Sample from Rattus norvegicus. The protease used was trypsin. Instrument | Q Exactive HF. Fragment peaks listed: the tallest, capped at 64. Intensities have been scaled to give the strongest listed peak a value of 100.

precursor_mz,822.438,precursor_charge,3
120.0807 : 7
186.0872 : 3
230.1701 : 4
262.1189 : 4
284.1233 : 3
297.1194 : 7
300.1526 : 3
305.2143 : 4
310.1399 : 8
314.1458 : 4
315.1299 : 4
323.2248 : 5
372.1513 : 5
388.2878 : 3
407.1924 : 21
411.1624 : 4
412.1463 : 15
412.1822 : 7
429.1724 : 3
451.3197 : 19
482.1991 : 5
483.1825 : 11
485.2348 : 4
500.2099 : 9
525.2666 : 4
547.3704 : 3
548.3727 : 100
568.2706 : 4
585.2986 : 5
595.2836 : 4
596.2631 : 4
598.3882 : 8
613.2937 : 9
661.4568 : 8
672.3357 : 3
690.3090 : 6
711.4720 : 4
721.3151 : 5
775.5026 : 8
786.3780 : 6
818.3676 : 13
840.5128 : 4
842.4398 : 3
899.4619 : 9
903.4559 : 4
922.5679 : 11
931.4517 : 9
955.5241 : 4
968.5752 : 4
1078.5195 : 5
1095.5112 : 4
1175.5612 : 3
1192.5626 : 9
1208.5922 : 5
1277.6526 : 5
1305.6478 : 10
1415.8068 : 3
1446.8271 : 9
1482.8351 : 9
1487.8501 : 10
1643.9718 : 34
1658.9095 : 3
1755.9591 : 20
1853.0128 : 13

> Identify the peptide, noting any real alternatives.
QGQDAIPPPDPGEQIFNLPK[+304.2071]
Chance of being right: 0.99
Runners-up: none close

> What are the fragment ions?
mz,ion
451.3197,y1 +K[+304.2071]
548.3727,y2 +P
661.4568,y3 +L
775.5026,y4 +N
922.5679,y5 +F
1446.8271,y10
1658.9095,y12 +PD
1755.9591,y13 +P
1853.0128,y14 +P
186.0872,b2 +QG
314.1458,b3 +Q
429.1724,b4 +D
500.2099,b5 +A
613.2937,b6 +I
297.1194,b3-NH3
411.1624,b4-H2O
412.1463,b4-NH3
482.1991,b5-H2O
483.1825,b5-NH3
595.2836,b6-H2O
596.2631,b6-NH3
585.2986,a6
262.1189,int. FN
284.1233,int. PGE
300.1526,int. DAI
310.1399,int. PPD
315.1299,int. QDA
372.1513,int. GQDA
407.1924,int. PPPD
412.1822,int. PGEQ
525.2666,int. PGEQI
672.3357,int. PGEQIF
120.0807,immonium F
305.2143,intact tag

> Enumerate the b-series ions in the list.
b2, b3, b4, b5 and b6.